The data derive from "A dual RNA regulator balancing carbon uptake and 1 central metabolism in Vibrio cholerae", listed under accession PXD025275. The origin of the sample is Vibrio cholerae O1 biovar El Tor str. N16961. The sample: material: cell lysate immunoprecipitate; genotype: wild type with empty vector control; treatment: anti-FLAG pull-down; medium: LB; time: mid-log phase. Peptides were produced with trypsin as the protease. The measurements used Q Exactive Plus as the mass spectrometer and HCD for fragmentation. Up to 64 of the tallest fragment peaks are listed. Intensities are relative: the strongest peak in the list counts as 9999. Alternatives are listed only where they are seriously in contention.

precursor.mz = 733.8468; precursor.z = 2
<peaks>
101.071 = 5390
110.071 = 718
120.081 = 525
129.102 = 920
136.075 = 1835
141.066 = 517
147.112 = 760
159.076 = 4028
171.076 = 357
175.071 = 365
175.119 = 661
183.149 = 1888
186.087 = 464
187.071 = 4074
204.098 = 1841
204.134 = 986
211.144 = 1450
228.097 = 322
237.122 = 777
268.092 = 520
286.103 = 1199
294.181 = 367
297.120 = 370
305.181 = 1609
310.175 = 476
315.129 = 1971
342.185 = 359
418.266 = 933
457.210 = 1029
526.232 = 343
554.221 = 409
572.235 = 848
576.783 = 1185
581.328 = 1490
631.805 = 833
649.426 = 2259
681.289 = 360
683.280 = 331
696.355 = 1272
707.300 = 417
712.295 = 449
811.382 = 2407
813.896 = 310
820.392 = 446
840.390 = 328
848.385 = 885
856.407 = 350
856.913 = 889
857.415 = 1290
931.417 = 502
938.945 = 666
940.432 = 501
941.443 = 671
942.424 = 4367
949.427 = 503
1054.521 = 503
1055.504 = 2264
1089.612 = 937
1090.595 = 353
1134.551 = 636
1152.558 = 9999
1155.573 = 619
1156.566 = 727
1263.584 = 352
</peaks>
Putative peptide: DAQPLMDDYLTGK (99%)
PTMs: none
Precursor error: +2.1 ppm
Explained intensity: 69%
Bond coverage: 11 of 12
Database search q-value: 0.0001
Explained peaks:
y10: 1152.558
imm(Q): 101.071
y8: 942.424
b2: 187.071
a2: 159.076
y7: 811.382
y9: 1055.504
b3: 315.129
int PL-28: 183.149
imm(Y): 136.075
y3: 305.181
y5: 581.328
int PL: 211.144
y6: 696.355
y10^2: 576.783
int PLMD: 457.210
y2: 204.134
y4: 418.266
y1-18: 129.102
int PLMDD: 572.235
y11-18^2: 631.805
y1: 147.112
y10-18: 1134.551
b3-18: 297.120
int PLM: 342.185
y11-17: 1263.584